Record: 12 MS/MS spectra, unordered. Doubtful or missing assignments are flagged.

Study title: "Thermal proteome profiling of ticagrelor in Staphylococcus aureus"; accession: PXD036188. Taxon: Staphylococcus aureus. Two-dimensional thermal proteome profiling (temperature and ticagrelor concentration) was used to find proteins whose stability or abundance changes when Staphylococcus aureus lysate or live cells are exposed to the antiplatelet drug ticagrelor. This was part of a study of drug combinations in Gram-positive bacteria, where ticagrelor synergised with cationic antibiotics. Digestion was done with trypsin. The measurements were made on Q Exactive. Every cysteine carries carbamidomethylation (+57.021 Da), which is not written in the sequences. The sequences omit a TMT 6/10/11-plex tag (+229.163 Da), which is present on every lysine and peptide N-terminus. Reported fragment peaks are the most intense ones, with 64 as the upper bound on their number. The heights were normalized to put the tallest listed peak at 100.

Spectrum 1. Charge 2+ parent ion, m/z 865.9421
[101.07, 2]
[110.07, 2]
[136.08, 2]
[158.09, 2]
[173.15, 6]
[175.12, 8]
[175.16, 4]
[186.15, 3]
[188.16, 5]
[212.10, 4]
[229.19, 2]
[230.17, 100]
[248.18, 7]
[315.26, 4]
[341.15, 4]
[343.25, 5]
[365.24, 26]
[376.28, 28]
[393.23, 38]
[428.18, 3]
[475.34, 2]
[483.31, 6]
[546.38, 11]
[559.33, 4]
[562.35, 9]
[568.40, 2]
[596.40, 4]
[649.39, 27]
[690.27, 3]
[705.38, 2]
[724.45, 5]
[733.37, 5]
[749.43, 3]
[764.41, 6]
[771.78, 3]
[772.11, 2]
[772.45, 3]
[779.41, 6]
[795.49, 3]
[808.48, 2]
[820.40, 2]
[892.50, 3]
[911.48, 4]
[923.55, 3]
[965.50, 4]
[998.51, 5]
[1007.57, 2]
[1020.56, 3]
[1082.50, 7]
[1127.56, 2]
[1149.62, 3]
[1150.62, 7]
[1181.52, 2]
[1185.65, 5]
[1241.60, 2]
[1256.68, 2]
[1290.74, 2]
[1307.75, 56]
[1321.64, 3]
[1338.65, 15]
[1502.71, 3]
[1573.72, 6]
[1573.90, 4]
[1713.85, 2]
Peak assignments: 136.08 = Y immonium | 230.17 = intact tag | 341.15 = internal PNE | 365.24 = a1 | 376.28 = y1 | 393.23 = b1 | 428.18 = internal PNES | 562.35 = y2 | 649.39 = y3 | 690.27 = internal PNESFD | 705.38 = a4 | 733.37 = b4 | 764.41 = y4 | 820.40 = b5 | 911.48 = y5 | 998.51 = y6 | 1082.50 = b7 | 1127.56 = y7 | 1241.60 = y8 | 1338.65 = y9
Shortlist:
* YPNESFDSWK: very high
Chemical formula: C75[13C]8H117N15[15N]2O23

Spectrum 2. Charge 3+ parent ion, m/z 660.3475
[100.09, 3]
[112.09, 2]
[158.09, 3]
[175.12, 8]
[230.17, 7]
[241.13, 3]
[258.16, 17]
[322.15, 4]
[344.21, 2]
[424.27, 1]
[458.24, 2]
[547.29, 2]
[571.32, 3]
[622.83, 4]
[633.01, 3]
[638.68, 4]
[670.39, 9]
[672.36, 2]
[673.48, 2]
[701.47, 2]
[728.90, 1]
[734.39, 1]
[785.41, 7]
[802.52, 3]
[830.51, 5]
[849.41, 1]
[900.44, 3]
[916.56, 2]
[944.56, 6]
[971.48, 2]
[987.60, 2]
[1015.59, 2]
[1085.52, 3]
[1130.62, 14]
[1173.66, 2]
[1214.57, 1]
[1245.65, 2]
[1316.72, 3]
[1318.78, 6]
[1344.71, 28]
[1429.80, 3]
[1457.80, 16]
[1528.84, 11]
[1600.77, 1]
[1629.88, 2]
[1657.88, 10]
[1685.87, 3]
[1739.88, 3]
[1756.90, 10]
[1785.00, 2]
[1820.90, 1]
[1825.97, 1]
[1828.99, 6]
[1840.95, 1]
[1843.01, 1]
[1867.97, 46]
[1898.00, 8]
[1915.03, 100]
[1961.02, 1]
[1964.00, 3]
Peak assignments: 112.09 = R-NH3 immonium | 158.09 = y1-NH3 | 175.12 = y1 | 230.17 = intact tag | 258.16 = y2-CH4SO | 322.15 = y2 | 344.21 = b1 | 458.24 = y4-CH4SO | 571.32 = y5-CH4SO | 670.39 = y6-CH4SO | 673.48 = a2 | 701.47 = b2 | 734.39 = y6 | 785.41 = y7-CH4SO | 802.52 = a3 | 830.51 = b3 | 849.41 = y7 | 900.44 = y8-CH4SO | 916.56 = a4 | 944.56 = b4 | 971.48 = y9-CH4SO | 987.60 = a5 | 1015.59 = b5 | 1085.52 = y10-CH4SO | 1130.62 = b6 | 1214.57 = y11-CH4SO | 1245.65 = b7 | 1316.72 = a8 | 1344.71 = b8 | 1429.80 = a9 | 1457.80 = b9 | 1528.84 = b10 | 1629.88 = a11 | 1657.88 = b11
Shortlist:
* NKENADDVIAEM[Oxidation]R: very high
Chemical formula: C76[13C]8H141N21[15N]2O29S

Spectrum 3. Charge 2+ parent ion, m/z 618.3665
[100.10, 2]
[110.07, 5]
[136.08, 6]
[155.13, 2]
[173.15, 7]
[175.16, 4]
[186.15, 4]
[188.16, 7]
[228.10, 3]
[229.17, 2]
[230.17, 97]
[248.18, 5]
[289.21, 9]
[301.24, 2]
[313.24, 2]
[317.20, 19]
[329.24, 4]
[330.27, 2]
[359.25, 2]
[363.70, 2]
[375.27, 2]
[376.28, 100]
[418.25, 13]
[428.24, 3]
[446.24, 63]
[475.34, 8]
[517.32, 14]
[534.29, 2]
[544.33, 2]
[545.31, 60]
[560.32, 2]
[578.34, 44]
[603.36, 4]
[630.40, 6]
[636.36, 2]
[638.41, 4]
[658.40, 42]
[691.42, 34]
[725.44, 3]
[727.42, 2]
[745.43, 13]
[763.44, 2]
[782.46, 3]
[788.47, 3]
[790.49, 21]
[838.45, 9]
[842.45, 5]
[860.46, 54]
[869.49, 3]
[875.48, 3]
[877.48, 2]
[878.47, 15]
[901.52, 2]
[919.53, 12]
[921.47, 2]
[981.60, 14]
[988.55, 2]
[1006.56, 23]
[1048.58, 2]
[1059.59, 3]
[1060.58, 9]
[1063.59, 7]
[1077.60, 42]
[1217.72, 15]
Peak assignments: 230.17 = intact tag | 289.21 = a1 | 317.20 = b1 | 359.25 = y1-NH3 | 376.28 = y1 | 418.25 = a2 | 428.24 = b2-H2O | 446.24 = b2 | 517.32 = a3 | 545.31 = b3 | 560.32 = y3-H2O | 578.34 = y3 | 630.40 = a4 | 658.40 = b4 | 691.42 = y4 | 727.42 = b5-H2O | 745.43 = b5 | 790.49 = y5 | 842.45 = b6-H2O | 860.46 = b6 | 901.52 = y6-H2O | 919.53 = y6
Shortlist:
* SEVISDK: low
* SEVLSDK: low

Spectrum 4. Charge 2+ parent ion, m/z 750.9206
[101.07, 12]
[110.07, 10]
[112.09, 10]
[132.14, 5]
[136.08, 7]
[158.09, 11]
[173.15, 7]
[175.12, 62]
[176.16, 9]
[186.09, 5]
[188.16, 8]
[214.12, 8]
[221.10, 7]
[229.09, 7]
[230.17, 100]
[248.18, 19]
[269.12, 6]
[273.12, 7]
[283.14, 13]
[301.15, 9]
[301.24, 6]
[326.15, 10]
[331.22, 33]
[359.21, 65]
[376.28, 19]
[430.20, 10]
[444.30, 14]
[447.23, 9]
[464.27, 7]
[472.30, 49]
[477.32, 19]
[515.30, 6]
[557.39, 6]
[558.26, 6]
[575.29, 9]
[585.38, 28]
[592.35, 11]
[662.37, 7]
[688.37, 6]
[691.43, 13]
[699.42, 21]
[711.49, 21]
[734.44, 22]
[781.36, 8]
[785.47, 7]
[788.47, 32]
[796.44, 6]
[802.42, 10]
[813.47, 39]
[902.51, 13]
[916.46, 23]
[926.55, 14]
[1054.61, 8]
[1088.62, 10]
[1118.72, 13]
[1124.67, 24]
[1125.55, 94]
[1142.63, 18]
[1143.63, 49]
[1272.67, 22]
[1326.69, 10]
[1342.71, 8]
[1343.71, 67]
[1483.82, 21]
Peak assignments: 101.07 = Q immonium | 112.09 = R-NH3 immonium | 158.09 = y1-NH3 | 175.12 = y1 | 230.17 = intact tag | 273.12 = internal QSG | 331.22 = a1 | 359.21 = b1 | 430.20 = y4-NH3 | 444.30 = a2 | 447.23 = y4 | 472.30 = b2 | 557.39 = a3 | 558.26 = y5-NH3 | 575.29 = y5 | 585.38 = b3 | 688.37 = y6 | 699.42 = b4 | 785.47 = a5 | 796.44 = b5-NH3 | 802.42 = y7 | 813.47 = b5 | 916.46 = y8 | 926.55 = b6 | 1054.61 = b7 | 1142.63 = y10
Shortlist:
* ELINNIQSGQR: very high
Chemical formula: C60[13C]4H110N19[15N]O21

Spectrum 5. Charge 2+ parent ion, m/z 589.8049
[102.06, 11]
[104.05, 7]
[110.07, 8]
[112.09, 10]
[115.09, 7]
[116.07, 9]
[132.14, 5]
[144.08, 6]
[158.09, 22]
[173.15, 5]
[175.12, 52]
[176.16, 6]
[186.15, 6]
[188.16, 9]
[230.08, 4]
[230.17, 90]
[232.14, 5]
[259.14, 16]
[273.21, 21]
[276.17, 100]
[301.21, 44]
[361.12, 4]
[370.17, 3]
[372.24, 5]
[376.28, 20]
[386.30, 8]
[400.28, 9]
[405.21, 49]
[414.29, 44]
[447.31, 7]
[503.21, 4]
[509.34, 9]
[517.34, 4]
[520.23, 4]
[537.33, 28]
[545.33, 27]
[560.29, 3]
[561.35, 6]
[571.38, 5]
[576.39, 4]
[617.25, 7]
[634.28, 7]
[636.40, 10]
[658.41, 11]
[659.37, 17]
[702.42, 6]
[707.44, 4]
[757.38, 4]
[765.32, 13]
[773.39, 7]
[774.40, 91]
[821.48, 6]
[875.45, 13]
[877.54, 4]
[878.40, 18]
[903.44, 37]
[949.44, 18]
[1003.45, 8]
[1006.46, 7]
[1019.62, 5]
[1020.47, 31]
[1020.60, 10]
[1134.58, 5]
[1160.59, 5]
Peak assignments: 102.06 = E immonium | 104.05 = M immonium | 112.09 = R-NH3 immonium | 158.09 = y1-NH3 | 175.12 = y1 | 230.08 = internal ND | 230.17 = intact tag | 259.14 = y2-NH3 | 273.21 = a1 | 276.17 = y2 | 301.21 = b1 | 361.12 = internal MND | 386.30 = a2 | 405.21 = y3 | 414.29 = b2 | 503.21 = y4-NH3 | 517.34 = a3 | 520.23 = y4 | 545.33 = b3 | 617.25 = y5-NH3 | 634.28 = y5 | 659.37 = b4 | 757.38 = b5-NH3 | 765.32 = y6 | 774.40 = b5 | 875.45 = a6 | 878.40 = y7 | 903.44 = b6
Shortlist:
* ALMNDETR: very high
Chemical formula: C45[13C]4H84N13[15N]O17S

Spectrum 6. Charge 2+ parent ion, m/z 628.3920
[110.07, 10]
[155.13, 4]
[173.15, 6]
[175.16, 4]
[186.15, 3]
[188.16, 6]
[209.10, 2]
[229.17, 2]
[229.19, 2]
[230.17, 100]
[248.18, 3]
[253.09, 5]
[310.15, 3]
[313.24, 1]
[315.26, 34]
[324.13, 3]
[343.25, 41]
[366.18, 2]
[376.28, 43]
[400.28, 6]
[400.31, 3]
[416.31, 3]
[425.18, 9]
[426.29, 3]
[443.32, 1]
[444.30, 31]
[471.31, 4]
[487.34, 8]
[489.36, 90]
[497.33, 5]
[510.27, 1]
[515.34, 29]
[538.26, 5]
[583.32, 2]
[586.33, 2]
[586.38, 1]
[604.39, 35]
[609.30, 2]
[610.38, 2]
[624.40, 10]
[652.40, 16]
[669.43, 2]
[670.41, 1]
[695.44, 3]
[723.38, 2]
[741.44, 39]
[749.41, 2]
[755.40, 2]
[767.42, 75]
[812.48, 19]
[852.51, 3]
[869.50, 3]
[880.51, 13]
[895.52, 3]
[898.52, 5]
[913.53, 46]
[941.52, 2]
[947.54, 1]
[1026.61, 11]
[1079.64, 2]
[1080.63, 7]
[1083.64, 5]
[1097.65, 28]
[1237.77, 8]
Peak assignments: 110.07 = H immonium | 209.10 = internal AH | 230.17 = intact tag | 253.09 = internal HD | 310.15 = internal TAH | 315.26 = a1 | 324.13 = internal AHD | 343.25 = b1 | 366.18 = internal HDI | 376.28 = y1 | 416.31 = a2 | 425.18 = internal TAHD | 426.29 = b2-H2O | 444.30 = b2 | 487.34 = a3 | 489.36 = y2 | 497.33 = b3-H2O | 515.34 = b3 | 586.38 = y3-H2O | 604.39 = y3 | 624.40 = a4 | 652.40 = b4 | 741.44 = y4 | 749.41 = b5-H2O | 767.42 = b5 | 812.48 = y5 | 852.51 = a6 | 880.51 = b6 | 895.52 = y6-H2O | 913.53 = y6
Shortlist:
* ITAHDIK: very high
Chemical formula: C51[13C]8H100N12[15N]2O15

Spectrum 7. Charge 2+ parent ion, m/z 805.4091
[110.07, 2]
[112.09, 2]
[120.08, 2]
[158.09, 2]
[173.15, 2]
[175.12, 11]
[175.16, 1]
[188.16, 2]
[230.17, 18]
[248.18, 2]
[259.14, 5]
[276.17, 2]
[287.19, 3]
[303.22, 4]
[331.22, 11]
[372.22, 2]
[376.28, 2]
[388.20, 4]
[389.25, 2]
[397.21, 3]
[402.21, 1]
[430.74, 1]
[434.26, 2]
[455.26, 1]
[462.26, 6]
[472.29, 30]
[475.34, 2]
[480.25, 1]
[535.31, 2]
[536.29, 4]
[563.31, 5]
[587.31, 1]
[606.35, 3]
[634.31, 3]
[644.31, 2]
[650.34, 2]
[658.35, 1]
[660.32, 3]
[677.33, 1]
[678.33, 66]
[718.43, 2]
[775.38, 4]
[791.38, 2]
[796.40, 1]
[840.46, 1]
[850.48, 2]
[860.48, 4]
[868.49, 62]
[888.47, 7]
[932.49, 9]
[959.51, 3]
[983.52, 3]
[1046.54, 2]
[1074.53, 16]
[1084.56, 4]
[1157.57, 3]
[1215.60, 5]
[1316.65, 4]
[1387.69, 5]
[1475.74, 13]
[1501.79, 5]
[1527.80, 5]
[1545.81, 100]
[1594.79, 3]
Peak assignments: 112.09 = R-NH3 immonium | 158.09 = y1-NH3 | 175.12 = y1 | 230.17 = intact tag | 259.14 = y2-NH3 | 276.17 = y2 | 303.22 = a1 | 331.22 = b1 | 372.22 = y3-NH3 | 389.25 = y3 | 397.21 = internal DPIA | 434.26 = a2 | 462.26 = b2 | 472.29 = y4-CH4SO | 535.31 = a3 | 536.29 = y4 | 563.31 = b3 | 587.31 = y5-CH4SO | 650.34 = a4 | 658.35 = y6-CH4SO | 660.32 = b4-H2O | 678.33 = b4 | 775.38 = b5 | 796.40 = precursor-H2O++ | 860.48 = a6 | 868.49 = y8-CH4SO | 888.47 = b6 | 932.49 = y8 | 959.51 = b7 | 983.52 = y9-CH4SO | 1046.54 = a8 | 1074.53 = b8 | 1084.56 = y10-CH4SO | 1157.57 = b9-CH4SO | 1215.60 = y11-CH4SO | 1316.65 = b10-H2O
Shortlist:
* TMTDPIADM[Oxidation]LTR: very high
Chemical formula: C64[13C]4H117N16[15N]O23S2

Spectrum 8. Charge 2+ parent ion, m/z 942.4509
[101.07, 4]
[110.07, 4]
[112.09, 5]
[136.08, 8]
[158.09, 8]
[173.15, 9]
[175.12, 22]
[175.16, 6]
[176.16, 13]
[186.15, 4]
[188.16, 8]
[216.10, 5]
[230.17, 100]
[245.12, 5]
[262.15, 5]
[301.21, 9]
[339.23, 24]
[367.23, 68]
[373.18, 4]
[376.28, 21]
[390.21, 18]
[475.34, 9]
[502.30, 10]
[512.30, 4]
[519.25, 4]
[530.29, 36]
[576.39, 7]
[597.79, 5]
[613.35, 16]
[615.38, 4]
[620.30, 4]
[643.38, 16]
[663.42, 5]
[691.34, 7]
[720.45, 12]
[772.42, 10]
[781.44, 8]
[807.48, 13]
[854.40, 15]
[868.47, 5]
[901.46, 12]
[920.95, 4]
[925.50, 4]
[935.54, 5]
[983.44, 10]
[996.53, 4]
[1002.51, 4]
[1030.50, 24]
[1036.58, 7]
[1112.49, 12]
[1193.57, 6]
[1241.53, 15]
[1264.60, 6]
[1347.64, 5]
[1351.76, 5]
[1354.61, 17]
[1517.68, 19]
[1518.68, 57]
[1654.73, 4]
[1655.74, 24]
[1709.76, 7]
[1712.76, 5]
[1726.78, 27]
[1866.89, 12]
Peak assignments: 101.07 = Q immonium | 110.07 = H immonium | 112.09 = R-NH3 immonium | 136.08 = Y immonium | 158.09 = y1-NH3 | 175.12 = y1 | 216.10 = internal QS | 230.17 = intact tag | 245.12 = y2-NH3 | 262.15 = y2 | 339.23 = a1 | 367.23 = b1 | 373.18 = y3-NH3 | 390.21 = y3 | 502.30 = a2 | 519.25 = y4 | 530.29 = b2 | 615.38 = a3 | 620.30 = y5 | 643.38 = b3 | 691.34 = y6 | 772.42 = b4 | 854.40 = y7 | 901.46 = b5 | 983.44 = y8 | 1002.51 = a6 | 1030.50 = b6 | 1112.49 = y9 | 1193.57 = b7 | 1241.53 = y10 | 1264.60 = b8 | 1347.64 = b9-H2O | 1354.61 = y11 | 1517.68 = y12
Shortlist:
* HYIEEEYATEQSR: very high
Chemical formula: C79[13C]4H123N20[15N]O29

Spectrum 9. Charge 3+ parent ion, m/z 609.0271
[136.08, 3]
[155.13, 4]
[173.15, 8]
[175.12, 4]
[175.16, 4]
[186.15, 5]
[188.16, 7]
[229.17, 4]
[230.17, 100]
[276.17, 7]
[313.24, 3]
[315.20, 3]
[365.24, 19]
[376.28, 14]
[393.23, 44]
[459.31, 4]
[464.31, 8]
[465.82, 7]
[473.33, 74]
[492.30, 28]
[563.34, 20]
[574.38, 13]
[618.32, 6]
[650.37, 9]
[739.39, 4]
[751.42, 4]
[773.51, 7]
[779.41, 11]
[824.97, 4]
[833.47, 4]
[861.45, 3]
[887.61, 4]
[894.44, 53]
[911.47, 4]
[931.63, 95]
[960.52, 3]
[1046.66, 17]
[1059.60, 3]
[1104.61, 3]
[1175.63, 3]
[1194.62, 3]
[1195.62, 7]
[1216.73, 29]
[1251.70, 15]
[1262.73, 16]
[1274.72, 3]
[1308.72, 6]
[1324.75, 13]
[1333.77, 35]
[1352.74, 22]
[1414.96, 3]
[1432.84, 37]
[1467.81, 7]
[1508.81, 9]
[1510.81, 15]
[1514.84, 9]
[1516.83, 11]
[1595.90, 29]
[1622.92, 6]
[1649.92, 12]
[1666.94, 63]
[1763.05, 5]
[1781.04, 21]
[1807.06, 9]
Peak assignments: 136.08 = Y immonium | 230.17 = intact tag | 365.24 = a1 | 376.28 = y1 | 393.23 = b1 | 459.31 = internal KT | 464.31 = a2 | 473.33 = y2 | 492.30 = b2 | 563.34 = b3 | 574.38 = y3 | 650.37 = b4 | 751.42 = a5 | 779.41 = b5 | 894.44 = b6 | 931.63 = y4 | 1046.66 = y5 | 1251.70 = b7 | 1262.73 = y7 | 1324.75 = a8 | 1333.77 = y8 | 1352.74 = b8 | 1432.84 = y9
Shortlist:
* YVASEDKTPK: very high
Chemical formula: C74[13C]12H140N15[15N]3O24

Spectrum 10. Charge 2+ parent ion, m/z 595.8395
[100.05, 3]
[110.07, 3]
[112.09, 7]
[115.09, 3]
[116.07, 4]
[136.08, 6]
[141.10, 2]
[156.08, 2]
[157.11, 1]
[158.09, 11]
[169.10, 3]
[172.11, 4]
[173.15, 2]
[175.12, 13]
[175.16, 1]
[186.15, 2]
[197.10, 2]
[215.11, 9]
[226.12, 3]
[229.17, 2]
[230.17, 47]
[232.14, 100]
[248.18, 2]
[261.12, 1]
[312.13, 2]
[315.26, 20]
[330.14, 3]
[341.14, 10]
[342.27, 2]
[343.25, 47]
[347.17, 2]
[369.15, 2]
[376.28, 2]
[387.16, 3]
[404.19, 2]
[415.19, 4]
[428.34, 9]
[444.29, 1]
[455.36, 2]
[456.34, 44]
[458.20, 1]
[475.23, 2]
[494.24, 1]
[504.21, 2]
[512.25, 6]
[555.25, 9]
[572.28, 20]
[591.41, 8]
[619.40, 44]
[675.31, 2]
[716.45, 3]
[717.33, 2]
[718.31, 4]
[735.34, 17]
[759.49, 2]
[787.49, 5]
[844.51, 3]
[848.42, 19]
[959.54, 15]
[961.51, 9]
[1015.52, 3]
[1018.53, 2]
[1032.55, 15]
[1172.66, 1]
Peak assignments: 112.09 = R-NH3 immonium | 136.08 = Y immonium | 141.10 = internal PA-CO | 157.11 = y1-H2O | 158.09 = y1-NH3 | 169.10 = internal PA | 175.12 = y1 | 215.11 = y2-NH3 | 226.12 = internal PAG | 230.17 = intact tag | 232.14 = y2 | 261.12 = internal YP | 315.26 = a1 | 330.14 = y3-NH3 | 341.14 = internal PAGD | 343.25 = b1 | 347.17 = y3 | 387.16 = y4-NH3 | 404.19 = y4 | 428.34 = a2 | 456.34 = b2 | 458.20 = y5-NH3 | 475.23 = y5 | 555.25 = y6-NH3 | 572.28 = y6 | 591.41 = a3 | 619.40 = b3 | 716.45 = b4 | 717.33 = y7-H2O | 718.31 = y7-NH3 | 735.34 = y7 | 759.49 = a5 | 787.49 = b5 | 844.51 = b6 | 848.42 = y8 | 959.54 = b7
Shortlist:
* LIYPAGDGR: very high
Chemical formula: C51[13C]4H88N13[15N]O15

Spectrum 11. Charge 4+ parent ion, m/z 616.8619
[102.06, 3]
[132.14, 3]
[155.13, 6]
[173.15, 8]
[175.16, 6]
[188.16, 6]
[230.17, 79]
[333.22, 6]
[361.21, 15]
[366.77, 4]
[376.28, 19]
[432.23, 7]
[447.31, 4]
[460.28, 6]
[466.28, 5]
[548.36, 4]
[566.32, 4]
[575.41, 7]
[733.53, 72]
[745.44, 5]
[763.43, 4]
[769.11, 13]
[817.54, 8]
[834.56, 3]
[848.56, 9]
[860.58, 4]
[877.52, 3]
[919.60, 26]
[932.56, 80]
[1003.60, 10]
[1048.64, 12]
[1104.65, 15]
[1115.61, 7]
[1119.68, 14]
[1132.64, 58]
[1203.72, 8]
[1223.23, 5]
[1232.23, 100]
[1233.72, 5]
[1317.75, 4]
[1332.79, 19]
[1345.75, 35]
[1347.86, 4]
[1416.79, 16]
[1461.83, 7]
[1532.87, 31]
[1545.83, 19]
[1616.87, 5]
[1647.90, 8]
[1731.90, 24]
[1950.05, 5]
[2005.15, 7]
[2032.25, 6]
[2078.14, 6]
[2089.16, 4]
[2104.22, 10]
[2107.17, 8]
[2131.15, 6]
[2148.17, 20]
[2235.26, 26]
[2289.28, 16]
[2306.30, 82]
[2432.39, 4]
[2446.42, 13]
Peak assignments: 102.06 = E immonium | 230.17 = intact tag | 333.22 = a1 | 361.21 = b1 | 376.28 = y1 | 460.28 = b2 | 733.53 = y2 | 817.54 = b3 | 848.56 = y3 | 919.60 = y4 | 932.56 = b4 | 1003.60 = b5 | 1048.64 = y5 | 1104.65 = a6 | 1115.61 = b6-NH3 | 1119.68 = y6 | 1132.64 = b6 | 1233.72 = y7 | 1317.75 = a8 | 1332.79 = y8 | 1345.75 = b8 | 1416.79 = b9 | 1461.83 = y9 | 1532.87 = y10 | 1545.83 = b10 | 1616.87 = b11 | 1647.90 = y11 | 1731.90 = b12 | 2005.15 = y12 | 2089.16 = b13 | 2104.22 = y13
Shortlist:
* MVKDAEVNAEADKK: very high
Chemical formula: C96[13C]16H190N22[15N]4O32S

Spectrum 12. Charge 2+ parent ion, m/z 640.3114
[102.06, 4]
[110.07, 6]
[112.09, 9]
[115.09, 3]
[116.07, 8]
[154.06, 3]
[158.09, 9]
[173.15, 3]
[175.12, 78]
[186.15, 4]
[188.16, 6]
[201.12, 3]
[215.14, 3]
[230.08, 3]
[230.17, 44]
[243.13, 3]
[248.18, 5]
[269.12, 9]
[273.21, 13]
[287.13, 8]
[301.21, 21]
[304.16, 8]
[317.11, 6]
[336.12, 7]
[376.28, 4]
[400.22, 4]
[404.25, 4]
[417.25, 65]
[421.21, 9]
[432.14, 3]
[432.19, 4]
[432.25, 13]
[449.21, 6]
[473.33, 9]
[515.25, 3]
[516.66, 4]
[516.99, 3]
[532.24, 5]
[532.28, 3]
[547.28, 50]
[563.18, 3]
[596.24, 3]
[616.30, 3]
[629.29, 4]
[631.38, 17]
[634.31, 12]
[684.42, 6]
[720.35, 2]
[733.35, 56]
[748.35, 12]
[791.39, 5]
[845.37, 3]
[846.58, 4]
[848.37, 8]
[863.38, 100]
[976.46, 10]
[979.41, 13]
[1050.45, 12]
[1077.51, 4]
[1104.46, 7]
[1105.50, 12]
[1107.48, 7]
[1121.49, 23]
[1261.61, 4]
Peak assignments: 102.06 = E immonium | 112.09 = R-NH3 immonium | 158.09 = y1-NH3 | 175.12 = y1 | 215.14 = internal IE-CO | 230.08 = internal ND | 230.17 = intact tag | 243.13 = internal IE | 273.21 = a1 | 287.13 = y2-NH3 | 301.21 = b1 | 304.16 = y2 | 317.11 = internal DSN | 400.22 = y3-NH3 | 404.25 = a2 | 417.25 = y3 | 432.14 = internal DSND | 432.25 = b2 | 515.25 = y4-NH3 | 547.28 = b3 | 616.30 = b4-H2O | 629.29 = y5-NH3 | 634.31 = b4 | 720.35 = a5 | 733.35 = y6 | 748.35 = b5 | 845.37 = b6-H2O | 848.37 = y7 | 863.38 = b6 | 976.46 = b7 | 979.41 = y8 | 1077.51 = a8 | 1105.50 = b8
Shortlist:
* AMDSNDIER: moderate
* AMDSNDLER: very low